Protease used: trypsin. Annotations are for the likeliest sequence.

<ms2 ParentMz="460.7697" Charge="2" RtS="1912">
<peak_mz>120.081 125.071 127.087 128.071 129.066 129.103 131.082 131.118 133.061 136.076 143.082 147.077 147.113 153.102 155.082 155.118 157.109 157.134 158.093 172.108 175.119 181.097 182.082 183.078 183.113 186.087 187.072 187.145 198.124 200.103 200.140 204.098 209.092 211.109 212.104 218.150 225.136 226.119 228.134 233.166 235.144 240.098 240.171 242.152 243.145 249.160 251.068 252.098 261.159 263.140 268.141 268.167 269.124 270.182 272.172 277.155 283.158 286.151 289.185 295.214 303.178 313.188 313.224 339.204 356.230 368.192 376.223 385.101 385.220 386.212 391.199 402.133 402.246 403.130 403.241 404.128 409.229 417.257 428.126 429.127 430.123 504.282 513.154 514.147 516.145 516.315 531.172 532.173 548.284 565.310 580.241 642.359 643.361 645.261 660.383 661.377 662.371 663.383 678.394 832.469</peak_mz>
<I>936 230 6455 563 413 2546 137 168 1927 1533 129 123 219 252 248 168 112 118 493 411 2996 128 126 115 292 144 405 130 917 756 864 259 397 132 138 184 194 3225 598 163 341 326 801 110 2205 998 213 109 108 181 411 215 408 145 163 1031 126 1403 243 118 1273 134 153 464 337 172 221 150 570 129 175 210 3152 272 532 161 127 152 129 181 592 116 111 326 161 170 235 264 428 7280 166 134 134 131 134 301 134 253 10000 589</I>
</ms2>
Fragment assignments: [(136.076, "imm(Y)"), (157.109, "y1-H2O"), (158.093, "y1-NH3"), (175.119, "y1"), (200.140, "internal VQ-CO"), (225.136, "b2-H2O"), (226.119, "b2-NH3"), (228.134, "internal VQ"), (235.144, "internal YV-CO"), (243.145, "b2"), (249.160, "internal LY-CO"), (263.140, "internal YV"), (277.155, "internal LY"), (283.158, "y4²⁺"), (286.151, "y2-NH3"), (303.178, "y2"), (339.204, "b3-NH3"), (356.230, "b3"), (376.223, "internal LYV"), (385.220, "y3-NH3"), (391.199, "internal YVQ"), (402.246, "y3"), (504.282, "internal LYVQ"), (548.284, "y4-NH3"), (565.310, "y4"), (678.394, "y5"), (832.469, "y6-NH3")]
What it could be:
1. AK(+43.01)LYVQR | high
PTMs: carbamylation on K2; Elemental formula: C41H69N13O11; Monoisotopic mass: 919.5240 Da; Mass error: +1.0 ppm; Matched intensity: 59%; Order not fixed by the main ion series: A1-K2